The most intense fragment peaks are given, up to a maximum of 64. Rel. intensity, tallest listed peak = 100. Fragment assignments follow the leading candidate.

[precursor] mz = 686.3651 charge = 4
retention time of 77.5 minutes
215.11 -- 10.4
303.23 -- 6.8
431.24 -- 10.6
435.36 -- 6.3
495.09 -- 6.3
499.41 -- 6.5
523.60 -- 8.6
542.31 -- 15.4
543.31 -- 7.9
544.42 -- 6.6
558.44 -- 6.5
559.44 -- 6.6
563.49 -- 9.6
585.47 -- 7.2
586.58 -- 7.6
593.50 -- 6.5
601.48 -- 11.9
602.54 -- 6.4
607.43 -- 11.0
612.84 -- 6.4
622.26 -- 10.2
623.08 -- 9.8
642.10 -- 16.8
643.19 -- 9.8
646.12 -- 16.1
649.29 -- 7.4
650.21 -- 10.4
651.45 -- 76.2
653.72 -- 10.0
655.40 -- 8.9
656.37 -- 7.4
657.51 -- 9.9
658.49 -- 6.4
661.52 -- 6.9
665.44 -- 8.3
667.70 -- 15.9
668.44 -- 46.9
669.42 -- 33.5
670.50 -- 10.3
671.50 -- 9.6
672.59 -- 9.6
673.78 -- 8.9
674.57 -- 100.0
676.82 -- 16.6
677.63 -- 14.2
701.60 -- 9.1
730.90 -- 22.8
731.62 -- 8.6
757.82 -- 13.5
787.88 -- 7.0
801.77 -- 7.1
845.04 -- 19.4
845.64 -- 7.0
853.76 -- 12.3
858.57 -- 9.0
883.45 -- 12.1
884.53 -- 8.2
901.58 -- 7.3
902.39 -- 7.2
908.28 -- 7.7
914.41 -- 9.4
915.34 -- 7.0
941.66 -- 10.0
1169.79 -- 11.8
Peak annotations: y(11)++ at 646.12, y(12)++ at 674.57, y(13)++ at 730.90, y(15)++ at 845.04, y(16)++ at 901.58, y(16)+++ at 601.48, y(24)+++ at 853.76, b(10) at 941.66, b(12) at 1169.79, b(13)++ at 642.10
Peptide call: ALGIGTDAEIIDLLGEDERLSATLEK
How sure: good, 90%
Competing matches: none in contention
Modified residues: none; Elemental formula: C118H200N30O44; Monoisotopic mass: 2741.4335 Da; Precursor mass error: -0.8 ppm; Intensity explained: 27%; Backbone bonds with an ion: 7 of 25; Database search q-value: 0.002; From protein: DNA-directed RNA polymerase subunit beta (rpoB, Q18CF1); Measured neutral mass: 2741.431 Da; Residues the ladder does not order: A1-L2, G3-I10, E16-K26

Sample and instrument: Organism(s): Clostridioides difficile 050-P50-2011. Conditions of this sample: material: cells (cytoplasmic proteome); genotype: wild type; treatment: high iron; dose: 15 µM iron; time: exponential growth phase; medium: Clostridium difficile minimal medium (CDMM). Proteolysis was carried out with trypsin. MS/MS on LTQ Orbitrap Elite, fragmentation by CID. Expect fragment mass errors of up to 0.5 m/z.